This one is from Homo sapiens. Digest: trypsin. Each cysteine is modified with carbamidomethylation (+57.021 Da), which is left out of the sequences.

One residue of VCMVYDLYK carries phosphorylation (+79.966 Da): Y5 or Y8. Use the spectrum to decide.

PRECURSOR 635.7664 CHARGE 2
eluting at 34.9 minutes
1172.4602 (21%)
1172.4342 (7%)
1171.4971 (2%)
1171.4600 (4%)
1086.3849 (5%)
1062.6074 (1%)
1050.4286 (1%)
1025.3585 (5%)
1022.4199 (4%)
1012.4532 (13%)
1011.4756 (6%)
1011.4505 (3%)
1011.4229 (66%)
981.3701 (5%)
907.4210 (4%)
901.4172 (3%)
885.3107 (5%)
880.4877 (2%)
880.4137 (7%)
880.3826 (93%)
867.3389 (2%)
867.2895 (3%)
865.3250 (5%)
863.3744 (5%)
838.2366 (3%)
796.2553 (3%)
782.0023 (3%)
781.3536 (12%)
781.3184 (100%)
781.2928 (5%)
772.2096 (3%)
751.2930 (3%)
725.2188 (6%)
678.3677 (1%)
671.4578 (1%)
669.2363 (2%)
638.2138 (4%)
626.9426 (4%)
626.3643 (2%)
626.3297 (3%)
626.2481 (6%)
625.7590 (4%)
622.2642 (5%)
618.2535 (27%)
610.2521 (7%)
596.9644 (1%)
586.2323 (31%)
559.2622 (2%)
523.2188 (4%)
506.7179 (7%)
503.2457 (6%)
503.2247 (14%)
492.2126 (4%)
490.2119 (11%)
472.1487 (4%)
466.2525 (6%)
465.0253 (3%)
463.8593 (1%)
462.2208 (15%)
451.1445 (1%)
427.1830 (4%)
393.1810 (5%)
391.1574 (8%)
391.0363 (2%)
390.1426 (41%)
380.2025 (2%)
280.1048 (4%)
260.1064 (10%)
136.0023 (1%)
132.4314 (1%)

The peptide is VCMVYDLY[Phospho]K; the site is Y8. Evidence: y2 at 390.1426, y3 at 503.2247 and y4 at 618.2535. Fits Y8. Does not fit Y5.

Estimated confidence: high, 99%
Ion assignments: 390.14 y2 | 503.22 y3 | 618.25 y4 | 781.32 y5 | 391.16 y5^2 | 880.38 y6 | 1011.42 y7 | 1171.46 y8 | 586.23 y8^2 | 260.11 b2 | 490.21 b4 | 863.37 b7-H2O | 462.22 a4 | 472.15 internal DLY[Phospho]